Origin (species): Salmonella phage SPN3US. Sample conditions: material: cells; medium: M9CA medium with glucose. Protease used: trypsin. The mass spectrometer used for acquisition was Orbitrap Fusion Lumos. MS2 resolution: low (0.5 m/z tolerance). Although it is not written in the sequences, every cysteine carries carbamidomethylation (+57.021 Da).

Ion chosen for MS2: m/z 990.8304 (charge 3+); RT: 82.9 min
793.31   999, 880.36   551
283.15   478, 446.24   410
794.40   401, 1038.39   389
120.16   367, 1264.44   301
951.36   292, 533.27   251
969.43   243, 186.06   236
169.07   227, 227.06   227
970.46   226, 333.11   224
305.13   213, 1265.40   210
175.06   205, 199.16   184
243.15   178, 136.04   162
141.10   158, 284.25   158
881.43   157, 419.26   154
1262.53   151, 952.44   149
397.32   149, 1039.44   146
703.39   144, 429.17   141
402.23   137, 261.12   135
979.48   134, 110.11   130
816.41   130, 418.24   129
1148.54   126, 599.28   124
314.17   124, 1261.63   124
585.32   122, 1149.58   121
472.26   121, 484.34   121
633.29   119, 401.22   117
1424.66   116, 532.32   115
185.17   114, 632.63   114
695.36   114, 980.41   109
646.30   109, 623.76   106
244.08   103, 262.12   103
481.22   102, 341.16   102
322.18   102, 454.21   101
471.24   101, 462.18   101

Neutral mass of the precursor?
2969.469 Da, which is the difference m/z − 1.00728 multiplied by 3.

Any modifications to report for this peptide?
The answer is no.

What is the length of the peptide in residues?
Its length is 29 residues.

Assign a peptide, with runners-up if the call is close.
1. GGAFIGLNPIHALYPANPESASPYSPSSR - 99%

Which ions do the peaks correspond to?
110.11 immonium H, 120.16 immonium F, 136.04 immonium Y, 175.06 y(1), 186.06 b(3), 262.12 y(2), 305.13 a(4), 333.11 b(4), 397.32 y(7)++, 418.24 a(5), 429.17 y(4)-NH3 or b(5)-NH3, 446.24 y(4) or b(5), 533.27 y(5), 793.31 y(7), 794.40 y(7) isotope, 880.36 y(8), 881.43 y(8) isotope, 951.36 y(9), 952.44 y(9) isotope, 1038.39 y(10), 1039.44 y(10) isotope, 1148.54 b(12), 1261.63 b(13), 1264.44 y(12), 1265.40 y(12) isotope, 1424.66 b(14)

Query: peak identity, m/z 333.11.
Peak m/z 333.11 -> b(4): the first 4 residues (GGAF), charge 1+.

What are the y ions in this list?
y1, y2, y5, y7, y8, y9, y10 and y12.

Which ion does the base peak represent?
The peak at m/z 793.31 belongs to y(7), i.e. the last 7 residues (PYSPSSR), charge 1+.